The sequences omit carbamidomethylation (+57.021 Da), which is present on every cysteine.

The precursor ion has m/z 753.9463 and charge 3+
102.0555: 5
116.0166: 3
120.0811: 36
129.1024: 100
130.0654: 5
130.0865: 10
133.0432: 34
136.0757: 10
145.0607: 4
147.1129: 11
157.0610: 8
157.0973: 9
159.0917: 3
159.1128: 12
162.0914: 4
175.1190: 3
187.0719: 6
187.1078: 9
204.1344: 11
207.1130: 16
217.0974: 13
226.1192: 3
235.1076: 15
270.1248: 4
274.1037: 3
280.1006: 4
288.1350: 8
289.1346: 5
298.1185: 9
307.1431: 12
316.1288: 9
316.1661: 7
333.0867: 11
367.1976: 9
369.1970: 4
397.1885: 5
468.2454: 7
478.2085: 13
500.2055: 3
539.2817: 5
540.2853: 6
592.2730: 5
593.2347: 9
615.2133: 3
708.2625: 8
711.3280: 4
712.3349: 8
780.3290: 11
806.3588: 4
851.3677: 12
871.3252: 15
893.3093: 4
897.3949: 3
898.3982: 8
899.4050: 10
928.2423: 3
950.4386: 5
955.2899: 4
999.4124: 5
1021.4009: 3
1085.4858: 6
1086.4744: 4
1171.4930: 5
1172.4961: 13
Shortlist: {"GVCGDMDM(ox)DEIKYDDGNCK with a sodium ion in place of a proton (+21.982 Da) (unlocalised)": "20%", "GVCGDM(ox)DMDEIKYDDGNCK + a sodium ion in place of a proton (+21.982 Da) (site open)": "20%"}
Identified fragments (best match): 102.06 (imm E), 129.10 (a2), 130.09 (y1-NH3), 133.04 (imm C(cam)), 136.08 (imm Y), 147.11 (y1), 157.10 (b2), 289.13 (a3), 307.14 (y2), 478.21 (y4), 593.23 (y5), 708.26 (y6), 871.33 (y7), 955.29 (b9-CH4SO), 999.41 (y8)

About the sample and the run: The sample is from Arabidopsis thaliana. Sample details: genotype: FER-GFP transgenic; treatment: FER-GFP pull-down. Protease used: trypsin. Spectra were recorded on Q Exactive Plus using HCD fragmentation.